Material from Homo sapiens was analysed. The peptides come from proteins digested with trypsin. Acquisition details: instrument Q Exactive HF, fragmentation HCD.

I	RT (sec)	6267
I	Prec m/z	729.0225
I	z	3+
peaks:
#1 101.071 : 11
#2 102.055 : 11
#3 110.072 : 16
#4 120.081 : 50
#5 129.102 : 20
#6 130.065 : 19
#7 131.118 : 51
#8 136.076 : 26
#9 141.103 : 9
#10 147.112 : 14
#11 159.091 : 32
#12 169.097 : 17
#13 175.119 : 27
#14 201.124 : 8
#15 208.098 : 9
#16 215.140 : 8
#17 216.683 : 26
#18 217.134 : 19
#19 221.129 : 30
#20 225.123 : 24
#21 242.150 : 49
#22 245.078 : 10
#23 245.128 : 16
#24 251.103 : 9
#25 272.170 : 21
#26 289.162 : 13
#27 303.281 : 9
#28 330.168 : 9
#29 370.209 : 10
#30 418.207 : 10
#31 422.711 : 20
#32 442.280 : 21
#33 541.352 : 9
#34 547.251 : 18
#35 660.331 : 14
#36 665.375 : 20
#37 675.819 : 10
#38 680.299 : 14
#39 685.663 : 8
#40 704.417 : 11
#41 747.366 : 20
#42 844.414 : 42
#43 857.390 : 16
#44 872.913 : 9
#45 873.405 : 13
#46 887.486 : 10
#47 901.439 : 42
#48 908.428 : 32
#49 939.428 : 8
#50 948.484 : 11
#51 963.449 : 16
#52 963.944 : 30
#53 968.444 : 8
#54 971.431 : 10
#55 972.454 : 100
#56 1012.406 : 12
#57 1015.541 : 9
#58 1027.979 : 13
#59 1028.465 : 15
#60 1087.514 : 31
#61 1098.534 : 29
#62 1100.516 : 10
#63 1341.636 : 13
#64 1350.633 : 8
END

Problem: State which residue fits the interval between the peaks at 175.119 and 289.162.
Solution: Between the peaks lies a gap of 114.043, matching asparagine (N), for which the residue mass is 114.043.

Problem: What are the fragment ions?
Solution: 175.12 -> y_1; 289.16 -> y_2; 418.21 -> y_3; 547.25 -> y_4; 660.33 -> y_5; 747.37 -> y_6; 844.41 -> y_7; 422.71 -> y_7^2; 901.44 -> y_8; 1087.51 -> y_9; 872.91 -> y_15^2; 908.43 -> y_16^2; 972.45 -> y_17^2; 242.15 -> b_2; 370.21 -> b_3; 1098.53 -> b_10; 1341.64 -> b_12; 963.45 -> y_17-H2O^2; 963.94 -> y_17-NH3^2; 1027.98 -> y_18-NH3^2; 225.12 -> b_2-NH3; 141.10 -> internal PA-CO; 169.10 -> internal PA; 201.12 -> internal SL; 330.17 -> internal SLE; 101.07 -> imm. Q; 102.06 -> imm. E; 159.09 -> imm. W

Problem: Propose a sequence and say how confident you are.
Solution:
1. LQQASRPAMDWGPSLEENR (0.99)

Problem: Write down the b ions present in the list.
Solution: b2, b3, b10 and b12.

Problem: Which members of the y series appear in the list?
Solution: y1, y2, y3, y4, y5, y6, y7, y8, y9, y15, y16 and y17.

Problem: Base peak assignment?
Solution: The signal at m/z 972.454 corresponds to y_17^2, namely the last 17 residues (QASRPAMDWGPSLEENR), charge 2+.

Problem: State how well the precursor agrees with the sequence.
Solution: The calculated value is m/z 729.0200, and the resulting error is +3.4 ppm.